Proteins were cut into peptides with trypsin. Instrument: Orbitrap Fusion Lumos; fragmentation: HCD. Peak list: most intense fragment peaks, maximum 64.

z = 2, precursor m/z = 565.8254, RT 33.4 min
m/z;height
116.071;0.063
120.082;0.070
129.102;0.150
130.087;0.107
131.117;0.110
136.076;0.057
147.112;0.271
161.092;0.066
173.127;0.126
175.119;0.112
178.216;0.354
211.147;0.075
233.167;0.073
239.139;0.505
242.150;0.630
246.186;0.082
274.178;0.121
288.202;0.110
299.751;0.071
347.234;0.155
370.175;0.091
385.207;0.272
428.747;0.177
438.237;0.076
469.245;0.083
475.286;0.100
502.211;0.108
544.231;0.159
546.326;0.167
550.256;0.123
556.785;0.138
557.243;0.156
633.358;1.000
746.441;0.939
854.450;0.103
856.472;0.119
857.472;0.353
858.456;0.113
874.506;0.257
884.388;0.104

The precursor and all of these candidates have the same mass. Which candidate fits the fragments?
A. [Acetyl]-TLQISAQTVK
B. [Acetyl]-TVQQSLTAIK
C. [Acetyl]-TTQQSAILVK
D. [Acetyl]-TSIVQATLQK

It is A, [Acetyl]-TLQISAQTVK.

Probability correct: 0.99
Marked peaks:
633.358,y6
746.441,y7
242.150,LQ internal
239.139,b2-H2O
857.472,y8-NH3
385.207,b3
147.112,y1
874.506,y8
428.747,y8-H2O(2+)
546.326,y5
347.234,y3
129.102,y1-H2O
856.472,y8-H2O
130.087,y1-NH3
475.286,y4
246.186,y2
116.071,a1